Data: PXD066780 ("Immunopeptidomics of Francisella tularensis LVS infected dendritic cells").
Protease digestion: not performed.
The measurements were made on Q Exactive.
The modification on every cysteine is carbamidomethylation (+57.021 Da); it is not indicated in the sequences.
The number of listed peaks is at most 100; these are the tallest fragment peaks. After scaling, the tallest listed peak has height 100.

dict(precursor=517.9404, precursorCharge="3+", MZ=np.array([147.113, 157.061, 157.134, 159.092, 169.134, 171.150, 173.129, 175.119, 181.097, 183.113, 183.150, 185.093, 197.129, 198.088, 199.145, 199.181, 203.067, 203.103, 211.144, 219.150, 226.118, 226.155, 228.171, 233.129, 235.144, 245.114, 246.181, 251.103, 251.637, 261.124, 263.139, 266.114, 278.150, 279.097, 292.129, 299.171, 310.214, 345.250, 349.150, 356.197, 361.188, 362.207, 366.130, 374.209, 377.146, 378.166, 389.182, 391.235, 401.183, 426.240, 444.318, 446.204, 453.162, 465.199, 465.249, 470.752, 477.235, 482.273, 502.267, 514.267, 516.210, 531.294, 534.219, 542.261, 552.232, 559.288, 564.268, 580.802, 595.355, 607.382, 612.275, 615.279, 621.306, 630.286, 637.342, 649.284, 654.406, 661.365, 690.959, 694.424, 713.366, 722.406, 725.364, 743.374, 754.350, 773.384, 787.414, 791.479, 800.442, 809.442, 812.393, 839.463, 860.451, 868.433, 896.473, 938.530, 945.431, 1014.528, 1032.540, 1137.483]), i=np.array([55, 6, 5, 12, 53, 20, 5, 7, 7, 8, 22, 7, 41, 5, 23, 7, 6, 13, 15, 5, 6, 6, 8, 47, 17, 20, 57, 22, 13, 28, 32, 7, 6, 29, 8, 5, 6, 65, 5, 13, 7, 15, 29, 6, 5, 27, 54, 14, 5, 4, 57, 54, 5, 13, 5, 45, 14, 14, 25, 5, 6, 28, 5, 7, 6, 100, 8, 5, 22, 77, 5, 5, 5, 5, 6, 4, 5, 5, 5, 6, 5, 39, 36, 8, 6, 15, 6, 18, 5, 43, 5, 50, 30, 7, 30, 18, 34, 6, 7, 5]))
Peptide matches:
1. IPYQGPSSDYVVVK (confidence 0.99)
Precursor mass error: +0.8 ppm; Backbone bonds with an ion: 12 of 13; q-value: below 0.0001; Species: Mus musculus
Annotation: 147.113 is y1 +K | 246.181 is y2 +V | 345.250 is y3 +V | 173.129 is y3++ | 444.318 is y4 +V | 607.382 is y5 +Y | 722.406 is y6 +D | 809.442 is y7 +S | 896.473 is y8 +S | 211.144 is b2 +IP | 374.209 is b3 +Y | 502.267 is b4 +Q | 559.288 is b5 +G | 743.374 is b7 +PS | 945.431 is b9 +SD | 228.171 is y2-H2O | 1032.540 is y10-H2O | 580.802 is y11-H2O++ | 356.197 is b3-H2O | 542.261 is b5-NH3 | 725.364 is b7-H2O | 812.393 is b8-H2O | 183.150 is a2 | 531.294 is a5 | 349.150 is internal YQG | 362.207 is internal YVV | 366.130 is internal SDY | 378.166 is internal DYV | 389.182 is internal PYQ | 446.204 is internal PYQG | 453.162 is internal SSDY | 465.199 is internal SDYV | 477.235 is internal DYVV | 630.286 is internal PYQGPS | 649.284 is internal PSSDYV